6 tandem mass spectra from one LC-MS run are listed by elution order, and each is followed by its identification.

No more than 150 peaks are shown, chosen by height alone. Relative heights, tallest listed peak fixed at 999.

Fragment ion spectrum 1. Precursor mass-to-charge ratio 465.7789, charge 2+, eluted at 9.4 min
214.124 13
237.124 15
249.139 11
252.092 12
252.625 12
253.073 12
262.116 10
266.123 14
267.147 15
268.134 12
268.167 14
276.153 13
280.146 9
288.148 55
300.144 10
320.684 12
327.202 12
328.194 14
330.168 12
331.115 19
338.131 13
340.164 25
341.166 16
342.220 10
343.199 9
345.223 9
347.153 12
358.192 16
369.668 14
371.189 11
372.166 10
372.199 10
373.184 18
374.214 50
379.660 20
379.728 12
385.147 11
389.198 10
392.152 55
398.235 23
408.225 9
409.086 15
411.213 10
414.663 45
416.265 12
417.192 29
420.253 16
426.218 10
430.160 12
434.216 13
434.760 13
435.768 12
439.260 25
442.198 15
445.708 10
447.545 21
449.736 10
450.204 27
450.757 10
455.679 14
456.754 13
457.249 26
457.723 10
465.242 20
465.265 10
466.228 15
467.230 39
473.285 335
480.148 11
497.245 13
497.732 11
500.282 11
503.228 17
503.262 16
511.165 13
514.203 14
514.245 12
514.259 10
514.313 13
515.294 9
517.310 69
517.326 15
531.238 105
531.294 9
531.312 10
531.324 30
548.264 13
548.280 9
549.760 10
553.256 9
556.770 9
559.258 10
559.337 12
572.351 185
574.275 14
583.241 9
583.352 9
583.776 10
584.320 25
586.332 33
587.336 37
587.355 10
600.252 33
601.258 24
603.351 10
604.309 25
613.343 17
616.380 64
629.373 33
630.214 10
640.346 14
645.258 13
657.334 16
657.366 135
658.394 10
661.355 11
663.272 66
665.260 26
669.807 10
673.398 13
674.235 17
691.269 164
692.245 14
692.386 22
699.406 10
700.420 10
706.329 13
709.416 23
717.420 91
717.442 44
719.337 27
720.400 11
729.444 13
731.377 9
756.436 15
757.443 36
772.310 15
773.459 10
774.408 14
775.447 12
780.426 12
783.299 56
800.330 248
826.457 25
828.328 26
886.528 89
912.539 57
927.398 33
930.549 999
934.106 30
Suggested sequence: GRTVTAAVR
Confidence in the match: 90%
Modified residues: none
Monoisotopic mass: 929.5407 Da
Fragment matches: 345.22: y3 +AVR | 416.27: y4 +A | 517.31: y5 +T | 616.38: y6 +V | 717.42: y7 +T | 515.29: b5 | 586.33: b6 +A | 657.37: b7 +A | 756.44: b8 +V | 328.19: y3-17 | 500.28: y5-17 | 699.41: y7-18 | 640.35: b7-17 | 629.37: a7 | 930.55: precursor

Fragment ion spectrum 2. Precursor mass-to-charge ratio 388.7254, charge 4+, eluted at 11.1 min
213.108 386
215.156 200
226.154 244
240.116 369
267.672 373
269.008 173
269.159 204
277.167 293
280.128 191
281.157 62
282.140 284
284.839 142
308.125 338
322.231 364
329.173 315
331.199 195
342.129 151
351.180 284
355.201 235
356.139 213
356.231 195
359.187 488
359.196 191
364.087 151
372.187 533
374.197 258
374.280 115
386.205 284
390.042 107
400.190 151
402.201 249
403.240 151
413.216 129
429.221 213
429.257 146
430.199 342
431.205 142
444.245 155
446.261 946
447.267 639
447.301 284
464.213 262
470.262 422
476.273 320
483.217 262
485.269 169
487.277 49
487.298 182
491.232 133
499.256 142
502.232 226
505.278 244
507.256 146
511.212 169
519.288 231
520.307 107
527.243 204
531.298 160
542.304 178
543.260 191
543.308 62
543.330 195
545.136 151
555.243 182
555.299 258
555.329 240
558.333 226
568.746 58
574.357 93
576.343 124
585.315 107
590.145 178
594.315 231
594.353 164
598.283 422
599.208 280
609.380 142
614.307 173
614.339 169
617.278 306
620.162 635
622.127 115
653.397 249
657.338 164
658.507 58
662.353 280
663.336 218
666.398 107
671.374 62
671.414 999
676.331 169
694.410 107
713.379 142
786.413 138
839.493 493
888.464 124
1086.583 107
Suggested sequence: VLAGKDEPAPKPTTK
Confidence in the match: 90%
Modified residues: none
Monoisotopic mass: 1550.8668 Da
Fragment matches: 446.26: y4 | 574.36: y5 +K | 671.41: y6 +P | 839.49: y8 +PA | 713.38: b7 | 331.20: y3-18 | 653.40: y6-18 | 226.15: b5-18^2+

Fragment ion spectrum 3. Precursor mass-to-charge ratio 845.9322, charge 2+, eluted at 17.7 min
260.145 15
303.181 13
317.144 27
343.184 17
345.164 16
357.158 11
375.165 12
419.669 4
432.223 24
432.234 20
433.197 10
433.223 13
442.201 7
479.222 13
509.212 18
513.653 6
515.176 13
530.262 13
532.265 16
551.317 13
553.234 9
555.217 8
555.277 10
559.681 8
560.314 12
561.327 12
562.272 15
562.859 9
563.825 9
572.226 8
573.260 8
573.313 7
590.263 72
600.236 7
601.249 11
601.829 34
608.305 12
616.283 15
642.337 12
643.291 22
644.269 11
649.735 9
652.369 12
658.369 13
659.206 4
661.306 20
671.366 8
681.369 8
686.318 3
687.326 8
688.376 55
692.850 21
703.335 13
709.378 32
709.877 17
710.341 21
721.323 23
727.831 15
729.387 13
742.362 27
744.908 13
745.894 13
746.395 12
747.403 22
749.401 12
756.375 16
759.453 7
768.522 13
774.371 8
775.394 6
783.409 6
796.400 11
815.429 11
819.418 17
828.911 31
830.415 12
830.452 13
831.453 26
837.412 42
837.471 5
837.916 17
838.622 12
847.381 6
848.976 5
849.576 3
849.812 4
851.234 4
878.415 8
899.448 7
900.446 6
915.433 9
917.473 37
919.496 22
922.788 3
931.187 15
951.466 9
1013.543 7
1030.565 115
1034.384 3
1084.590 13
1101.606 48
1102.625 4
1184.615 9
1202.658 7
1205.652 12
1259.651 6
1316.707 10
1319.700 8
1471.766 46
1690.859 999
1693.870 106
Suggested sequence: AMATNTALSAAQKEQR
Confidence in the match: 99%
Modified residues: none
Monoisotopic mass: 1689.8468 Da
Fragment matches: 303.18: y2 +QR | 432.22: y3 +E | 560.31: y4 +K | 688.38: y5 +Q | 830.45: y7 +AA | 917.47: y8 +S | 1030.57: y9 +L | 1101.61: y10 +A | 1202.66: y11 +T | 601.83: y11^2+ | 1316.71: y12 +N | 709.38: y13^2+ +T | 744.91: y14^2+ +A | 375.17: b4 | 590.26: b6 +NT | 661.31: b7 +A | 774.37: b8 +L | 1259.65: b13 | 1013.54: y9-17 | 1084.59: y10-17 | 1471.77: y14-17 | 357.16: b4-18 | 643.29: b7-18 | 644.27: b7-17 | 756.38: b8-18 | 915.43: b10-17 | 562.27: a6 | 837.41: precursor-17^2+ | 1690.86: precursor | 433.22: y3 iso1 | 709.88: y13^2+ iso1 | 837.92: precursor-17^2+ iso1

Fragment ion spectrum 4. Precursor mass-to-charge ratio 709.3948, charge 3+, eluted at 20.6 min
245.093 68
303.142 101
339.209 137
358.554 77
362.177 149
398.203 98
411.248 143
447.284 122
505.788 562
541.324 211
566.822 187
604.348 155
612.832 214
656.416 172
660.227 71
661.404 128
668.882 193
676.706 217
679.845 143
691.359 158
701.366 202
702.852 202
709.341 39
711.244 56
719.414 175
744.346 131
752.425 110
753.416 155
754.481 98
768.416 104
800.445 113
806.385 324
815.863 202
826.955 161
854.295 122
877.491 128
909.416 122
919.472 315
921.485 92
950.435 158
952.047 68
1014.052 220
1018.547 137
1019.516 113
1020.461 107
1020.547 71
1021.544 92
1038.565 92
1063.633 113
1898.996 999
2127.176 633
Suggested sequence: VKEVAKPNELVLDDETAKK
Confidence in the match: 90%
Modified residues: none
Monoisotopic mass: 2125.1630 Da
Fragment matches: 447.28: y4 | 691.36: y6 +DE | 806.39: y7 +D | 919.47: y8 +L | 1018.55: y9 +V | 800.45: y14^2+ | 1899.00: y17 +EVA | 1014.05: y18^2+ +K | 604.35: b11^2+ | 826.96: y15-18^2+

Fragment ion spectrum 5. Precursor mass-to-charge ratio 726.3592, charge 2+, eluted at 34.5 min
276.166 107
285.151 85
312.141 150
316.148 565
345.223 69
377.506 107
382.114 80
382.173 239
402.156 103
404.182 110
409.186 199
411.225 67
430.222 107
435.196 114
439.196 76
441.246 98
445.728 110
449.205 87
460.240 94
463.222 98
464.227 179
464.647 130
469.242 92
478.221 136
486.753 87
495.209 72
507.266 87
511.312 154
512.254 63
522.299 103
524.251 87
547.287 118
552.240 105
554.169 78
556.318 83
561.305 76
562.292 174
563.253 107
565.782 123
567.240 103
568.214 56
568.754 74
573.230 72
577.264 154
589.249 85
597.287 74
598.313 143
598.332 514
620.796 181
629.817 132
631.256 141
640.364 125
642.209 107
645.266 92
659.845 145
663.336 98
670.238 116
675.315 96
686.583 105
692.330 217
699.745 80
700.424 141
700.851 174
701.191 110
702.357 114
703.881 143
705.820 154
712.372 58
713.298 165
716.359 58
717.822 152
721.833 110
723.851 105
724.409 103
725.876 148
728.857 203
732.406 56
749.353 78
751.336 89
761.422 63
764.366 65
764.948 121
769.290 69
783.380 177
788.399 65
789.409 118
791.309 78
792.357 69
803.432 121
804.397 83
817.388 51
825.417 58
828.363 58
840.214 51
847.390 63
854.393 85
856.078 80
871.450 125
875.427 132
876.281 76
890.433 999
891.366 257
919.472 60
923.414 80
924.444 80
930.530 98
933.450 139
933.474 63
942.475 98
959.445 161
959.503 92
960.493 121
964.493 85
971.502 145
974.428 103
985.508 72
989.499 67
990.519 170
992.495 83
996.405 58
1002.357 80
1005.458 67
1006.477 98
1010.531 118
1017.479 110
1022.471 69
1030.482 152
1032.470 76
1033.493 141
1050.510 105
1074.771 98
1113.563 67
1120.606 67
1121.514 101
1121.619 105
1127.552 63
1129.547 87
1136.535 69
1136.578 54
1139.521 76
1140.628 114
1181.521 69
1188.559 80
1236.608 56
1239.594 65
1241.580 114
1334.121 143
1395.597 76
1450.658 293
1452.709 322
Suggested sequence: SDIFVEYPPQTR
Confidence in the match: 90%
Modified residues: none
Monoisotopic mass: 1450.7092 Da
Fragment matches: 276.17: y2 +TR | 598.33: y5 +PPQ | 890.43: y7 +EY | 445.73: y7^2+ | 989.50: y8 +V | 1136.58: y9 +F | 316.15: b3 +SDI | 463.22: b4 +F | 562.29: b5 +V | 854.39: b7 +EY | 971.50: y8-18 | 486.75: y8-17^2+ | 933.45: b8-18 | 1030.48: b9-18

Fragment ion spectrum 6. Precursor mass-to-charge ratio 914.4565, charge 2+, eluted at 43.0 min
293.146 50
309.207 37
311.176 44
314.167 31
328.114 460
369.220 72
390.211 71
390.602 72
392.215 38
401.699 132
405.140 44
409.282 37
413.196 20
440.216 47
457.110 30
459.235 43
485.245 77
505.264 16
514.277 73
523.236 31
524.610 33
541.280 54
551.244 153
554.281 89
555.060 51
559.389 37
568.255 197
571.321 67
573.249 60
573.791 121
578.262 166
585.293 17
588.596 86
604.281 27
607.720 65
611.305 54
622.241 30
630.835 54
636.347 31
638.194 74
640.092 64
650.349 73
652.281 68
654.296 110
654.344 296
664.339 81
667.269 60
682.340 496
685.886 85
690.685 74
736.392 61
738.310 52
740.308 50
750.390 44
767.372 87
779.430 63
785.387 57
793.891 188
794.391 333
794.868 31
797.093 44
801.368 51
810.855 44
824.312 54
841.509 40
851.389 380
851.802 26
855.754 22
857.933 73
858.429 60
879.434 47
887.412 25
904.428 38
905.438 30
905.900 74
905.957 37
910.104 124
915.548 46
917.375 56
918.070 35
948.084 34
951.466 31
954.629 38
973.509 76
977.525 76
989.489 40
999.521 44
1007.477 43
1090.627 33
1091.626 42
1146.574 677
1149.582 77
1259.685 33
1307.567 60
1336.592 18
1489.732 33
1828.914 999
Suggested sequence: LGAPDDLPVVIC[+57.0215]GMAGSR
Confidence in the match: 99%
Modified residues: carbamidomethylation on C12
Monoisotopic mass: 1826.9019 Da
Fragment matches: 390.21: y4 | 578.26: y6 +GM | 738.31: y7 +C[+57.0215] | 851.39: y8 +I | 1146.57: y11 +PVV | 573.79: y11^2+ | 1259.69: y12 +L | 1489.73: y14 +DD | 793.89: y15^2+ +P | 857.93: y17^2+ +GA | 682.34: b7 | 977.53: b10 +PVV | 1090.63: b11 +I | 785.39: y15-17^2+ | 551.24: b6-18 | 664.34: b7-18 | 654.34: a7 | 905.96: precursor-17^2+ | 328.11: int. PDD | 409.28: int. LPVV | 794.39: y15^2+ iso1 | 858.43: y17^2+ iso1 | 1091.63: b11 iso1

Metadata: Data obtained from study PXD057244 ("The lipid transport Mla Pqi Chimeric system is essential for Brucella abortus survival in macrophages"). The analysed material came from Brucella abortus. Conditions of this sample: material: cell lysate; extract: Strep-tag affinity pull-down of MpcA (MagStrep XT beads). The digestion used trypsin. The spectra were recorded on timsTOF Pro.